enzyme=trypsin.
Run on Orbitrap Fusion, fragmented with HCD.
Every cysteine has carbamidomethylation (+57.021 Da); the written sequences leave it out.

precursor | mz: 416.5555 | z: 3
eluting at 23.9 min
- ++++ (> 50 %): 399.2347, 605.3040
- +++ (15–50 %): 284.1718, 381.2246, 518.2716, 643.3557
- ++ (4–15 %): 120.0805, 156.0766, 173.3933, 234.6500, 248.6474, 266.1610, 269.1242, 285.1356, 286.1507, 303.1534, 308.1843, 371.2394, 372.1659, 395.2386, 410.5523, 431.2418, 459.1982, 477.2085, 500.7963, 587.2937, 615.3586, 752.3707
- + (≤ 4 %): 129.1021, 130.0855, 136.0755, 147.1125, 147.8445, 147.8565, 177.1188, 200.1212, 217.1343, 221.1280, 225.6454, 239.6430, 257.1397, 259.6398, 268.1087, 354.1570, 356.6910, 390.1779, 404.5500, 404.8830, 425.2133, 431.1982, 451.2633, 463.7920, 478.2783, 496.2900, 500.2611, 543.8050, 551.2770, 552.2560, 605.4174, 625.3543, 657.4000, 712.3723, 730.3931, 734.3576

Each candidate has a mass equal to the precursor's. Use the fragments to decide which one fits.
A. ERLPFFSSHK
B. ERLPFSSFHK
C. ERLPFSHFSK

ERLPFSSFHK, listed as B. Count the b and y ions that match: 13 for A, 17 for B and 15 for C.

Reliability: very high
Marked peaks: 147.1125: y(1) | 284.1718: y(2) | 431.2418: y(3) | 518.2716: y(4) | 259.6398: y(4)(2+) | 605.3040: y(5) | 303.1534: y(5)(2+) | 752.3707: y(6) | 425.2133: y(7)(2+) | 286.1507: b(2) | 399.2347: b(3) | 200.1212: b(3)(2+) | 496.2900: b(4) | 248.6474: b(4)(2+) | 643.3557: b(5) | 730.3931: b(6) | 551.2770: b(9)(2+) | 129.1021: y(1)-H2O | 130.0855: y(1)-NH3 | 266.1610: y(2)-H2O | 500.2611: y(4)-H2O | 587.2937: y(5)-H2O | 734.3576: y(6)-H2O | 269.1242: b(2)-NH3 | 381.2246: b(3)-H2O | 478.2783: b(4)-H2O | 239.6430: b(4)-H2O(2+) | 712.3723: b(6)-H2O | 356.6910: b(6)-H2O(2+) | 371.2394: a(3) | 615.3586: a(5) | 410.5523: precursor-H2O(3+) | 257.1397: FH-CO internal | 285.1356: FH internal | 354.1570: SFH-H2O internal | 372.1659: SFH internal | 459.1982: SSFH internal | 120.0805: imm F